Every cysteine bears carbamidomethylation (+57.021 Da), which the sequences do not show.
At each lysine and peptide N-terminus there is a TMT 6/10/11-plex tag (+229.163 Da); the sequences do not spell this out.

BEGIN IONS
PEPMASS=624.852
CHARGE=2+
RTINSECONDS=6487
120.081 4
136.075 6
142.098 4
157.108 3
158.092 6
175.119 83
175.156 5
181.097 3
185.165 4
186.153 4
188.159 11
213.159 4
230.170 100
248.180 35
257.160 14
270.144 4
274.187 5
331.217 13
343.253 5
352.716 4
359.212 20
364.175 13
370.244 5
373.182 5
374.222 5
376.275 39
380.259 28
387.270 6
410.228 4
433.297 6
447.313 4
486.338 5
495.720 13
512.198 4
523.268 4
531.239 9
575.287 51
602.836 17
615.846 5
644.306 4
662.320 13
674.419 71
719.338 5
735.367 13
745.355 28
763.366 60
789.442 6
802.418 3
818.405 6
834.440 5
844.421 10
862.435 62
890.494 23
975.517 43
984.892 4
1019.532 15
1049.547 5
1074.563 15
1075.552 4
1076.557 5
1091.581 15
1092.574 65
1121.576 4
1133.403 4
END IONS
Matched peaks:
* 175.119 = y1+ +R
* 274.187 = y2+ +V
* 387.270 = y3+ +L
* 486.338 = y4+ +V
* 674.419 = y6+ +ST
* 789.442 = y7+ +D
* 890.494 = y8+ +T
* 359.212 = b1+ +E
* 575.287 = b3+ +TD
* 662.320 = b4+ +S
* 763.366 = b5+ +T
* 862.435 = b6+ +V
* 975.517 = b7+ +L
* 157.108 = y1-H2O+
* 158.092 = y1-NH3+
* 257.160 = y2-NH3+
* 370.244 = y3-NH3+
* 644.306 = b4-H2O+
* 745.355 = b5-H2O+
* 844.421 = b6-H2O+
* 331.217 = a1+
* 735.367 = a5+
* 834.440 = a6+
* 615.846 = parent-H2O++
* 185.165 = int. VL-CO
* 213.159 = int. VL
* 230.170 = intact tag
Suggested sequence: ETDSTVLVR, secure, 99%
Modified residues: only the fixed ones
Calculated monoisotopic mass: 1247.6924 Da
Backbone bonds with an ion: 8 of 8
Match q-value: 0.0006
Protein match: Fibronectin (FN1, P02751)
Protein's organism: Homo sapiens
Neutral mass: 1247.689 Da
Termini: one end was not made by the enzyme
Stretches of unproven order: none

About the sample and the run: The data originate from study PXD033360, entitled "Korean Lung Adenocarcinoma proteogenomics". Sample source (organism): Homo sapiens. The sample: material: lung tissue; clinical group: never-smoker lung adenocarcinoma without EGFR or ALK alteration; extract: tryptic peptides, high-pH reversed-phase fraction, global proteome; fraction: 15. Enzyme used for proteolysis: trypsin. The instrument was Q Exactive, and the fragmentation method was HCD.